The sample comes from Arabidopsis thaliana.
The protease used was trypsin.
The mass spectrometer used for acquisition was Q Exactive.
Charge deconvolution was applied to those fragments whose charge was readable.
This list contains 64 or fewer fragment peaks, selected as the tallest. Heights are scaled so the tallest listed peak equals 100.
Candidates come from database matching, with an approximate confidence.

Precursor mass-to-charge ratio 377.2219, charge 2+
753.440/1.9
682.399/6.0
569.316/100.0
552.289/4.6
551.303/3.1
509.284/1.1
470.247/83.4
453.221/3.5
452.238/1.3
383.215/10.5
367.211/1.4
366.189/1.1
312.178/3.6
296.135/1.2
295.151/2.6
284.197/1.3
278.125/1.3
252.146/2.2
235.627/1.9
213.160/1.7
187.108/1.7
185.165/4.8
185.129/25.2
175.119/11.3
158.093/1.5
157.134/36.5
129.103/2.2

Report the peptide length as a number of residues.
It contains 7 residues.

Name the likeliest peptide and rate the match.
ALVSAHR
P(correct): 99%

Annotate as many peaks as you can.
a2 (157.134); y1-NH3 (158.093); y1 (175.119); b2 (185.129); int(LV-CO) (185.165); int(VS) (187.108); int(LV) (213.160); y4^2 (235.627); int(SAH-H2O) (278.125); b3 (284.197); y2-NH3 (295.151); int(SAH) (296.135); y2 (312.178); y3-NH3 (366.189); y3 (383.215); y4-H2O (452.238); y4-NH3 (453.221); y4 (470.247); y5-H2O (551.303); y5-NH3 (552.289); y5 (569.316); y6 (682.399); parent (753.440)

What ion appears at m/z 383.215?
The signal at m/z 383.215 corresponds to y3, namely the last 3 residues (AHR), charge 1+.

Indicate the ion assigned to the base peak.
At m/z 569.316: y5, corresponding to the last 5 residues (VSAHR), charge 1+.